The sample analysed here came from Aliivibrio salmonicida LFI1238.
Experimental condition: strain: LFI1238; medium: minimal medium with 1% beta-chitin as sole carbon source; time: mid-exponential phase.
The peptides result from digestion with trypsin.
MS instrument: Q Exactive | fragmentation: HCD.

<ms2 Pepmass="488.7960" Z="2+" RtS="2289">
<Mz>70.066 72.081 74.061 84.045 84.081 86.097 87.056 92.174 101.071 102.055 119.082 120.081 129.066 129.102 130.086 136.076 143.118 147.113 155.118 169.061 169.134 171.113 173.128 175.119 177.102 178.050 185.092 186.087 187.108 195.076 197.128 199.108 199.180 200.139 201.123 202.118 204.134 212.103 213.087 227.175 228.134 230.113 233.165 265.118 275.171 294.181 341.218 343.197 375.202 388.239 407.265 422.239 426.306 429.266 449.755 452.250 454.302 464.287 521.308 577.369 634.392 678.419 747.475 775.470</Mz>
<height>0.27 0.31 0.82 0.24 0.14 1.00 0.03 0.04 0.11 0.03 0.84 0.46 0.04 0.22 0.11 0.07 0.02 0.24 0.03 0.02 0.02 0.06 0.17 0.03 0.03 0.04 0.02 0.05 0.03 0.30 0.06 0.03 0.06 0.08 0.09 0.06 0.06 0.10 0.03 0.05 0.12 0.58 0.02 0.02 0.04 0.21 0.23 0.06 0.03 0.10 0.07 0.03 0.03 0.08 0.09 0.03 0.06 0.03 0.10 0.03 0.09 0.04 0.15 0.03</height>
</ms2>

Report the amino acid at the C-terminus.
That is lysine (K).

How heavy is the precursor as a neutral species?
From (m/z − 1.00728) × 2 we get 975.577 Da.

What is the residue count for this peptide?
8 residues long.

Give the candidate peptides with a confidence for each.
TQLINLFK
Confidence in the match: almost certain, 99%
Alternatives: none found

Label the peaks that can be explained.
immonium L/I (86.097), a1 (74.061), b2 (230.113), immonium F (120.081), y1 (147.113), immonium Q-NH3 (84.045), int LIN (341.218), y1-H2O (129.102), y2 (294.181), y6 (747.475), immonium K-NH3 (84.081), int IN (228.134), immonium Q (101.071), y1-NH3 (130.086), y4 (521.308), b2-H2O (212.103), y5 (634.392), int IN-CO (200.139), y3 (407.265), a2 (202.118), int LINL (454.302), int LI-CO (199.180), b3 (343.197), int LI (227.175), b2-NH3 (213.087), int NLF (375.202), immonium N (87.056)
Apparently also in the isolation window: LSPTLGLFK, charge 2, m/z 488.30; its peaks: b2 (201.123), y4 (464.287), y5 (577.369), y6 (678.419), y7 (775.470)